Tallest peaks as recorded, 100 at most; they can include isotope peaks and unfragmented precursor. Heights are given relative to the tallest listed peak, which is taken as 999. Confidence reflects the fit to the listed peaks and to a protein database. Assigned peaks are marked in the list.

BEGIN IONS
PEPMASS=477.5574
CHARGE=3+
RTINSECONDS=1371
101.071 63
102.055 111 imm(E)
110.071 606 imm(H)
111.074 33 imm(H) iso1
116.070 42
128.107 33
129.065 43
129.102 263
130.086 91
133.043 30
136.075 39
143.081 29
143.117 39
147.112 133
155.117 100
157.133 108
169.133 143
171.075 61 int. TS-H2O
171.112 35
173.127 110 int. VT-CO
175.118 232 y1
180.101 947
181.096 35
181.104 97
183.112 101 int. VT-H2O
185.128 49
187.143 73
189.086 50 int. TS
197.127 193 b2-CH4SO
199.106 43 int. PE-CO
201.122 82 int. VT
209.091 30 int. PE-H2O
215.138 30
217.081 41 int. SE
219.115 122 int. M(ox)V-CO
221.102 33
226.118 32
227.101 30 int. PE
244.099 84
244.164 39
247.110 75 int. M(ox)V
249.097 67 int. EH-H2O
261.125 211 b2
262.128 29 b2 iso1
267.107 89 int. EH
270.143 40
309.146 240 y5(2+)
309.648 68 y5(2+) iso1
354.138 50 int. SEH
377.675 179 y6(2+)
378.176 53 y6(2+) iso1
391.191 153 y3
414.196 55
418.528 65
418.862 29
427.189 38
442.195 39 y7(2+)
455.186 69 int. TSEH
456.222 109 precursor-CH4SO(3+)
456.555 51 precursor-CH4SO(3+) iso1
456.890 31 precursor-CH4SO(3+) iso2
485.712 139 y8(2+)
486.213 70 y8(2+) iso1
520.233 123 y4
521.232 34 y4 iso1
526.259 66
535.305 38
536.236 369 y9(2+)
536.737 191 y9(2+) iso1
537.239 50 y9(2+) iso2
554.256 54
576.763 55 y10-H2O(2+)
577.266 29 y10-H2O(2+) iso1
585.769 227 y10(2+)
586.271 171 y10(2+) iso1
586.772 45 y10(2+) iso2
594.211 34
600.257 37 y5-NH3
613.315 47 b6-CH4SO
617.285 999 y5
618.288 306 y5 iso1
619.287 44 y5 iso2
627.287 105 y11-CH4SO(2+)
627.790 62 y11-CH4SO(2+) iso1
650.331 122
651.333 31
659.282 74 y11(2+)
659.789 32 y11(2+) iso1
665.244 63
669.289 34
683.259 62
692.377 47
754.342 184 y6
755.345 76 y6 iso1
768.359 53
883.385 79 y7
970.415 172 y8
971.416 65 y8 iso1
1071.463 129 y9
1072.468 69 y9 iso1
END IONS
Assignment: LM(ox)VTSEHPESER, 0.99
Calculated mass: 1429.6507 Da
Mass error: -0.3 ppm
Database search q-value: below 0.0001
Precursor neutral mass: 1429.650 Da

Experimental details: The sample is from Sparus aurata. Skin mucus diluted, solubilised with DTT/EDTA buffer, cleaned up with a 2D clean-up kit, SP3 preparation, trypsin/LysC digestion; nanoLC C18 (50 cm) on Q Exactive, positive DDA top-10 HCD. Conditions of this sample: material: skin mucus; treatment: hypoxia. The digest was prepared with trypsin. Acquired on Q Exactive.